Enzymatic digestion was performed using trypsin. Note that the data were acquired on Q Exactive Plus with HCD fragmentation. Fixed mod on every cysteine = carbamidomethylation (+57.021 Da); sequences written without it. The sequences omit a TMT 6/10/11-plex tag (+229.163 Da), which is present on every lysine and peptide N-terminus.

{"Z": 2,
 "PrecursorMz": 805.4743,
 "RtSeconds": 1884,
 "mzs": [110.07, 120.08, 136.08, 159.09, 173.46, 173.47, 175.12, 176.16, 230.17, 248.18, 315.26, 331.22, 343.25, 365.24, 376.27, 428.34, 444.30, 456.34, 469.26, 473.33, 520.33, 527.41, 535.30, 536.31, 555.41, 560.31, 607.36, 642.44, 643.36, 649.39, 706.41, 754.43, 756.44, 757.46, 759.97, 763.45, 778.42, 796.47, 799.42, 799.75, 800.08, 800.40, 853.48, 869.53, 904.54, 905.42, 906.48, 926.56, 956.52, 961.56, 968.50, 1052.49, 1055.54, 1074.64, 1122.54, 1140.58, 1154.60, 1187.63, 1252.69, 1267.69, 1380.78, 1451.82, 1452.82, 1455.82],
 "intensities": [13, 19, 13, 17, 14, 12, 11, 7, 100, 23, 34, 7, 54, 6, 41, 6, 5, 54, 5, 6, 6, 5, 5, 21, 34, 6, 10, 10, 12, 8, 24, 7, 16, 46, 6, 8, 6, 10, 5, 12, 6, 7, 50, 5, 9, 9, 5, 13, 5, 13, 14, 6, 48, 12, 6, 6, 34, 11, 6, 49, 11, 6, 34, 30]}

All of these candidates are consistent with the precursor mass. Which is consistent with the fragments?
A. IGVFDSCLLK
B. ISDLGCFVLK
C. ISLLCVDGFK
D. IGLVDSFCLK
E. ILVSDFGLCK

Candidate E. Tally of matched b and y ions: 3 for A, 3 for B, 3 for C, 6 for D and 17 for E.

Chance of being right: 0.99
Identified fragments: y1 = 376.27 | y2 = 536.31 | y3 = 649.39 | y4 = 706.41 | y5 = 853.48 | y6 = 968.50 | y7 = 1055.54 | y8 = 1154.60 | y9 = 1267.69 | b1 = 343.25 | b2 = 456.34 | b3 = 555.41 | b4 = 642.44 | b5 = 757.46 | b6 = 904.54 | b7 = 961.56 | b8 = 1074.64 | a1 = 315.26 | a2 = 428.34 | a3 = 527.41 | parent-18(2+) = 796.47 | imm. F = 120.08 | cleaved tag = 230.17